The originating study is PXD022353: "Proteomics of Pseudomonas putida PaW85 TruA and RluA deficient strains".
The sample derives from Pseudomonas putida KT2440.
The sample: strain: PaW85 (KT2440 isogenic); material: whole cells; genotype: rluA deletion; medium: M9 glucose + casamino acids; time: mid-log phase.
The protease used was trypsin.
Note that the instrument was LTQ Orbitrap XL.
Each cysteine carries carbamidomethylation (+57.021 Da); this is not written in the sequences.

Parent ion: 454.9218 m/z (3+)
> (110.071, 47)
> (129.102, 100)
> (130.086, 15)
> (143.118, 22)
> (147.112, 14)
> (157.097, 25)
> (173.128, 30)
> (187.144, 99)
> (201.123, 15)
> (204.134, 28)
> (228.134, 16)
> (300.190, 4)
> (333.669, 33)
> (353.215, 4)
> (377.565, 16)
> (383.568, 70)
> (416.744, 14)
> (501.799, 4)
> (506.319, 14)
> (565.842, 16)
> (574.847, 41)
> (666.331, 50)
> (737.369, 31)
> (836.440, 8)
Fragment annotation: 110.071 H immonium, 129.102 a2, 157.097 b2, 173.128 int. SL-CO, 201.123 int. SL, 228.134 b3, 300.190 int. VSL, 333.669 y6 2+, 666.331 y6, 737.369 y7, 836.440 y8
Hits:
  GVAVSLVAPAEGHR (0.90)
Modifications: none
Elemental formula: C59H99N19O18
Mass error: +1.5 ppm
Matched intensity: 50%
Bond coverage: 5 of 13
Source protein: ATP-dependent RNA helicase, specific for 23S rRNA (dbpA, Q88D75)
Protein's organism: Pseudomonas putida
Observed mass: 1361.744 Da
Order not fixed by the main ion series: G1-V2, V4-L6, P9-R14